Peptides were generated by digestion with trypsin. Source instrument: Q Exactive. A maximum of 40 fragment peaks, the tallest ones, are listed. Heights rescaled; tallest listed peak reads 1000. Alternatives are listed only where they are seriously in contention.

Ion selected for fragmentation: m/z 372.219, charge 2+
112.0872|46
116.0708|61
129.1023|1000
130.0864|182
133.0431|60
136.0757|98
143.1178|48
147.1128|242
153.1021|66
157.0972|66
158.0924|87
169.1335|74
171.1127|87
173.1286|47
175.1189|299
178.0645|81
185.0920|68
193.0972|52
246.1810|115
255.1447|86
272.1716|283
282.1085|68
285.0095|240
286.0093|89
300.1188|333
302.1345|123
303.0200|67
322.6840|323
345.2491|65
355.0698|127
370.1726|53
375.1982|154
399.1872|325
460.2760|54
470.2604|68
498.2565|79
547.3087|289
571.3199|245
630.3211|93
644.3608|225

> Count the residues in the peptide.
The peptide is 7 residues long.

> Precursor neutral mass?
(m/z − 1.00728) × 2 = 742.423 Da.

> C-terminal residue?
Lysine, K.

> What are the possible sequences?
- VPSDVVK [0.99]

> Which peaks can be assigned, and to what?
{"y1": 147.1128, "y2": 246.1810, "y3": 345.2491, "y4": 460.2760, "y5": 547.3087, "y6": 644.3608, "y6^2": 322.6840, "b4": 399.1872, "b5": 498.2565, "y1-18": 129.1023, "y1-17": 130.0864, "a2": 169.1335, "a5": 470.2604, "PSD-18 internal": 282.1085, "PSD internal": 300.1188, "SDV internal": 302.1345}